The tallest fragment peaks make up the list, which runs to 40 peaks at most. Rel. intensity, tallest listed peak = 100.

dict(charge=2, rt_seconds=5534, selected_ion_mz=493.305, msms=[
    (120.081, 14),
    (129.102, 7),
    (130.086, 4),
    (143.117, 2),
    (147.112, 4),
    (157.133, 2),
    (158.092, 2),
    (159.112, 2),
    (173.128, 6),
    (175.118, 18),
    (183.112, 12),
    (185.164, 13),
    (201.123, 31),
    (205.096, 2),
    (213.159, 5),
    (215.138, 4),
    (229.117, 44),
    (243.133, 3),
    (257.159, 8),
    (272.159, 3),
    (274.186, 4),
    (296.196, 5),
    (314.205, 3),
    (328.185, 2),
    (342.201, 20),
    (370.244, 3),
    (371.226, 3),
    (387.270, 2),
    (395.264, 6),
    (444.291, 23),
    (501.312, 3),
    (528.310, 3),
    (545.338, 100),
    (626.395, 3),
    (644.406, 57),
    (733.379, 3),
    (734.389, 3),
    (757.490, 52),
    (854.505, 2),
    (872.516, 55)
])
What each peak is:
mz,ion
175.118,y1
274.186,y2
387.270,y3
444.291,y4
545.338,y5
644.406,y6
757.490,y7
872.516,y8
229.117,b2
342.201,b3
158.092,y1-NH3
257.159,y2-NH3
370.244,y3-NH3
528.310,y5-NH3
626.395,y6-H2O
854.505,y8-H2O
201.123,a2
314.205,a3
185.164,int(LV-CO)
213.159,int(LV)
272.159,int(TGI)
328.185,int(DLV)
371.226,int(LVTG)
Best candidate: IDLVTGIVR
Confidence: 99%
Alternative assignments: nothing close
Mods: none | Molecular formula: C44H80N12O13 | Intensity explained: 85% | Bonds covered: 8 of 8 | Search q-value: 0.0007 | Order not fixed by the main ion series: none

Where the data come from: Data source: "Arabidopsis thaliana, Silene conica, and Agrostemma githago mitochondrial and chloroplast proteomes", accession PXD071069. The study asks how loss of mitochondrial tRNA and ribosomal protein genes has reshaped the mitochondrial translation machinery, by comparing proteomes of purified mitochondria, purified chloroplasts and total leaf tissue across flowering plants with different mitochondrial gene content. Two biological replicates were taken per species and sample type. This subset holds the Arabidopsis thaliana purified chloroplast replicates. Sample conditions: organism: Arabidopsis thaliana; strain: Col-0; material: purified chloroplasts from rosette leaves; time: about 9 weeks after sowing; medium: potting mix, short day (10 h light); extract: PreOmics iST lysis, S-trap tryptic digest. The proteins were cleaved with trypsin. How were the spectra acquired? On Q Exactive HF, using HCD.